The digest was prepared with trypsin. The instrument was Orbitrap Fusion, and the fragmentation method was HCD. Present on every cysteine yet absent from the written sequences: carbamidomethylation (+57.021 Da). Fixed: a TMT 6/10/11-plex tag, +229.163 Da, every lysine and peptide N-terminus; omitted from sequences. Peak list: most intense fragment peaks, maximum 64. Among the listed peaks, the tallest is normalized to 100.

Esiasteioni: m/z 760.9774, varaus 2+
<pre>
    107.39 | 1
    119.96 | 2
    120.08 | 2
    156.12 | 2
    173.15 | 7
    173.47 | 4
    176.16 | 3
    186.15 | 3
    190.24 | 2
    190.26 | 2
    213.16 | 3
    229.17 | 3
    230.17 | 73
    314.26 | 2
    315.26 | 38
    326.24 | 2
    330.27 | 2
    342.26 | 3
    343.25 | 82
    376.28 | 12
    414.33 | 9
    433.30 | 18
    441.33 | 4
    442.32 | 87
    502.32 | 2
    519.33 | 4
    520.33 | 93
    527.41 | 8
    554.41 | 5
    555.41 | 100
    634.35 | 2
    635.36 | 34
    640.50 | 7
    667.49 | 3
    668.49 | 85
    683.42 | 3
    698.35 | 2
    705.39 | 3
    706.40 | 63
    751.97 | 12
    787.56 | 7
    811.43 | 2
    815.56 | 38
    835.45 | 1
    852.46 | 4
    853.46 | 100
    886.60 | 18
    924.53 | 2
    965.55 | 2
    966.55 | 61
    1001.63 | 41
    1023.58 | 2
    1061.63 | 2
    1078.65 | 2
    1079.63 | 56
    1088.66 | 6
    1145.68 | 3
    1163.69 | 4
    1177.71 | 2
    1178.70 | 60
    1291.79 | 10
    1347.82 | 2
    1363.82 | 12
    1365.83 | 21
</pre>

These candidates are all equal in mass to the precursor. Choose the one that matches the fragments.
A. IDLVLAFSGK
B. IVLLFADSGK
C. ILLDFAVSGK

Final answer: B, IVLLFADSGK.

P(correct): 99%
Assigned peaks:
immonium F: 120.08
int. VL: 213.16
tag ion: 230.17
a1+: 315.26
int. VLL: 326.24
b1+: 343.25
y1+: 376.28
a2+: 414.33
y2+: 433.30
b2+: 442.32
y3-H2O+: 502.32
y3+: 520.33
a3+: 527.41
b3+: 555.41
y4+: 635.36
a4+: 640.50
b4+: 668.49
y5+: 706.40
p-H2O++: 751.97
a5+: 787.56
b5+: 815.56
y6-H2O+: 835.45
y6+: 853.46
b6+: 886.60
y7+: 966.55
b7+: 1001.63
y8+: 1079.63
b8+: 1088.66
b9+: 1145.68
y9+: 1178.70